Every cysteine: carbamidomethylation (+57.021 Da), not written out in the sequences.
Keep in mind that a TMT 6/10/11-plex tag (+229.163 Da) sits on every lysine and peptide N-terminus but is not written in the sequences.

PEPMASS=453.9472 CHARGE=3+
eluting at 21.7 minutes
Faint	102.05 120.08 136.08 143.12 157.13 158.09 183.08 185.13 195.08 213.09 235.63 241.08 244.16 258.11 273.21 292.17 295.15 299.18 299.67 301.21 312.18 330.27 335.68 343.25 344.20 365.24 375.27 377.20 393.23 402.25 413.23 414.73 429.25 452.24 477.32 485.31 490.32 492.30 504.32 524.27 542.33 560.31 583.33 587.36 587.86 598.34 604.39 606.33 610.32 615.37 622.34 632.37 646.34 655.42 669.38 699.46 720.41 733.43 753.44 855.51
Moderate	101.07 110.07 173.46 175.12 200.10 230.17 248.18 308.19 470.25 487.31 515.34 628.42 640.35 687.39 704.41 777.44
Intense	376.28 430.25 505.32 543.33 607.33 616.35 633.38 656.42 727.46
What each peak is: Imm-Q = 101.07 | Imm-E = 102.05 | int LA-CO = 157.13 | int LA = 185.13 | int AQ = 200.10 | tag ion = 230.17 | y2-H2O²⁺ = 244.16 | int QE = 258.11 | a1 = 273.21 | b1 = 301.21 | y3-H2O²⁺ = 308.19 | y4-NH3²⁺ = 344.20 | y1 = 376.28 | a2 = 402.25 | b2 = 430.25 | y2-H2O = 487.31 | y2 = 505.32 | a3 = 515.34 | b3 = 543.33 | y3-H2O = 615.37 | y3-NH3 = 616.35 | a4 = 628.42 | y3 = 633.38 | b4 = 656.42 | y4-NH3 = 687.39 | a5 = 699.46 | y4 = 704.41 | b5 = 727.46 | b6 = 855.51
Sequence: AELLAQEK
Reliability: 99%
PTMs: only the fixed ones
Molecular formula: C55[13C]8H108N12[15N]2O18
Theoretical neutral mass: 1358.8175 Da
Precursor mass error: +1.7 ppm
Matched intensity: 73%
Precursor neutral mass: 1358.820 Da

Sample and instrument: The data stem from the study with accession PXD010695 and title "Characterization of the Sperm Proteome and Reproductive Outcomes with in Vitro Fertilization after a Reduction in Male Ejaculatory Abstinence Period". Origin (species): Homo sapiens. Conditions of this sample: material: sperm from semen; clinical group: normal. Digestion was done with trypsin. Fragmentation was carried out by HCD, with Orbitrap Fusion as the instrument.